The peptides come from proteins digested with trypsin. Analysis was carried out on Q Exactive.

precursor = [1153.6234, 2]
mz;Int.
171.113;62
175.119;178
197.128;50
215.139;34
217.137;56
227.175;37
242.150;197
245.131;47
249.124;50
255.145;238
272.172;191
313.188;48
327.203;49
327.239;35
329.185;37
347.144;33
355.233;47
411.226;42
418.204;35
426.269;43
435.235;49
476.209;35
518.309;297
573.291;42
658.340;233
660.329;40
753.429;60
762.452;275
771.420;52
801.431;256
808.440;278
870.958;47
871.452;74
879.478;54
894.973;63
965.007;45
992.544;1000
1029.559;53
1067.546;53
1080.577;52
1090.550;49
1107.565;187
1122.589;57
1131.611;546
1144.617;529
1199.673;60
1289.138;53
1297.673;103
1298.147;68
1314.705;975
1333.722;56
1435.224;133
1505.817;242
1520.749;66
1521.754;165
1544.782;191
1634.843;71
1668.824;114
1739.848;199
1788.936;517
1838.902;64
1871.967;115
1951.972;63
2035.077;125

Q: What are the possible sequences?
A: FTLRPGEATLIDTELTLYPR [very high]

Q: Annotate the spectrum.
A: 175.12 (y1) | 272.17 (y2) | 435.24 (y3) | 762.45 (y6) | 992.54 (y8) | 1107.57 (y9) | 1333.72 (y11) | 1505.82 (y13) | 1634.84 (y14) | 1788.94 (y16) | 894.97 (y16++) | 1029.56 (y18++) | 249.12 (b2) | 518.31 (b4) | 801.43 (b7) | 1199.67 (b11) | 1314.71 (b12) | 1544.78 (b14) | 2035.08 (b18) | 255.15 (y2-NH3) | 418.20 (y3-NH3) | 1090.55 (y9-NH3) | 1297.67 (b12-NH3) | 870.96 (b16-H2O++) | 871.45 (b16-NH3++) | 1144.62 (prec-H2O++) | 197.13 (internal TL-H2O) | 215.14 (internal TL) | 227.18 (internal LI)